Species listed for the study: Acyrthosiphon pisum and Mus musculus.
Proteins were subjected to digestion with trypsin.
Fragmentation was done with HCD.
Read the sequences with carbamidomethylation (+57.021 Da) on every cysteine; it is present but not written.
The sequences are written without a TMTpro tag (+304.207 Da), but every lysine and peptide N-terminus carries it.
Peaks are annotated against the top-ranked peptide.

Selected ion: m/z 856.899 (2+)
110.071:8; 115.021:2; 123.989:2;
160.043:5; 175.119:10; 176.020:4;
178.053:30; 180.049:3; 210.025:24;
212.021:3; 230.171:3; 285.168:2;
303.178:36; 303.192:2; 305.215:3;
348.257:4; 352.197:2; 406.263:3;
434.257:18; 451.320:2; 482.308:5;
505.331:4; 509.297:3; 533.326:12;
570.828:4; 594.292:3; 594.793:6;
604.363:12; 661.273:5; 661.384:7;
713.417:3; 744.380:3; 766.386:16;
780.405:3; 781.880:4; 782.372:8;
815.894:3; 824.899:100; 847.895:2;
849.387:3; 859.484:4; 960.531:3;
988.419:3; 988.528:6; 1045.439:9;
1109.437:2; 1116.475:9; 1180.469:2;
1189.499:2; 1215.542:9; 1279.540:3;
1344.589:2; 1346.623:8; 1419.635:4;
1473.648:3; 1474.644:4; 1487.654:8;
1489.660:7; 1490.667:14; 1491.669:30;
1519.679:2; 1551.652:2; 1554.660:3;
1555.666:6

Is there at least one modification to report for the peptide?
Yes, the following: oxidation on M8.

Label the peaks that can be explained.
175.119 is y1 +R, 303.178 is y2 +Q, 1109.437 is y9, 1180.469 is y10 +A, 1279.540 is y11 +V, 434.257 is b1 +E, 533.326 is b2 +V, 604.363 is b3 +A, 661.384 is b4 +G, 859.484 is b6 +PT, 988.528 is b7 +E, 285.168 is y2-H2O, 661.273 is y5-CH4SO, 988.419 is y8-CH4SO, 1045.439 is y9-CH4SO, 1116.475 is y10-CH4SO, 1215.542 is y11-CH4SO, 1346.623 is b10-CH4SO, 406.263 is a1, 505.331 is a2, 960.531 is a7, 824.899 is precursor-CH4SO++, 847.895 is precursor-H2O++, 305.215 is cleaved tag

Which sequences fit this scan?
EVAGPTEM(+15.99)CDQR - 0.99

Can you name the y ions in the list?
y1, y2, y9, y10 and y11.